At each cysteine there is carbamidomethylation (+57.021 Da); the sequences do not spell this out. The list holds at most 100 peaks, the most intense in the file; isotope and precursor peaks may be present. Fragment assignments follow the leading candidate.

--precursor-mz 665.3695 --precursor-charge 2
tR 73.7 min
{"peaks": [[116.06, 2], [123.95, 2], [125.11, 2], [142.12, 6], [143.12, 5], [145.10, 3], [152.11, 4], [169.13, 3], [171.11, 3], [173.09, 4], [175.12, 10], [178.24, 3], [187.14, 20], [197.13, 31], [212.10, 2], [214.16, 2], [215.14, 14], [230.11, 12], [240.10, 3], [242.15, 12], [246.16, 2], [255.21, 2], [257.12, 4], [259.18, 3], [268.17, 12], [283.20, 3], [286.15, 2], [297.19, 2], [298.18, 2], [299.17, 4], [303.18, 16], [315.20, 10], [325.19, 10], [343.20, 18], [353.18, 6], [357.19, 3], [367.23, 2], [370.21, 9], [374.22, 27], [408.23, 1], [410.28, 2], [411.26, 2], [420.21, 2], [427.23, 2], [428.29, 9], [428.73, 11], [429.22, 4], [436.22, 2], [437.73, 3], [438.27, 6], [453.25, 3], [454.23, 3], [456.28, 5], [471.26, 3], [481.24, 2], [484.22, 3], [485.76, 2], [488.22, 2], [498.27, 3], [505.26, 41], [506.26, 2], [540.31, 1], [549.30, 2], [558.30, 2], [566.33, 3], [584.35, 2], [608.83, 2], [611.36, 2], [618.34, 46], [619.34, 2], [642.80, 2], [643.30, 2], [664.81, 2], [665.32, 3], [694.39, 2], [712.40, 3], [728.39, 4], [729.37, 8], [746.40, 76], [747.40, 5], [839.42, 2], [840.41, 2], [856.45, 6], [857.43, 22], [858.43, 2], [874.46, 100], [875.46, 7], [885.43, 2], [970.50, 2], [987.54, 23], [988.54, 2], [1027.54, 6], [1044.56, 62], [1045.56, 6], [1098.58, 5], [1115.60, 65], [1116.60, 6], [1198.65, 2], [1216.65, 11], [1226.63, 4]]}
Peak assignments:
175.12	y1
246.16	y2
303.18	y3
374.22	y4
505.26	y5
618.34	y6
746.40	y7
874.46	y8
437.73	y8^2
987.54	y9
1044.56	y10
1115.60	y11
558.30	y11^2
1216.65	y12
608.83	y12^2
215.14	b2
343.20	b4
456.28	b5
584.35	b6
712.40	b7
286.15	y3-NH3
357.19	y4-NH3
488.22	y5-NH3
729.37	y7-NH3
857.43	y8-NH3
429.22	y8-NH3^2
485.76	y9-NH3^2
1027.54	y10-NH3
1098.58	y11-NH3
197.13	b2-H2O
268.17	b3-H2O
325.19	b4-H2O
438.27	b5-H2O
566.33	b6-H2O
694.39	b7-H2O
187.14	a2
315.20	a4
428.29	a5
143.12	internal GL-CO
145.10	internal TA-CO
171.11	internal GL
173.09	internal TA
212.10	internal TAG-H2O
214.16	internal LQ-CO
230.11	internal TAG
242.15	internal LQ
257.12	internal QQ
299.17	internal GLQ
370.21	internal LQQ
427.23	internal GLQQ
506.26	y5 iso1
619.34	y6 iso1
747.40	y7 iso1
858.43	y8-NH3 iso1
875.46	y8 iso1
988.54	y9 iso1
1045.56	y10 iso1
1116.60	y11 iso1
Likeliest peptide: LTAGLQQLMAGAR
Est. probability: 0.99
Other candidates: none found
PTMs: none
Formula: C56H100N18O17S
Calculated mass: 1328.7235 Da
Precursor error: +0.7 ppm
Intensity explained: 87%
Residues whose order the peaks leave open: none

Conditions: Derived from Moorella thermoacetica ATCC 39073. The digesting enzyme was trypsin. Spectra were acquired by HCD fragmentation; the instrument was Orbitrap Fusion Lumos.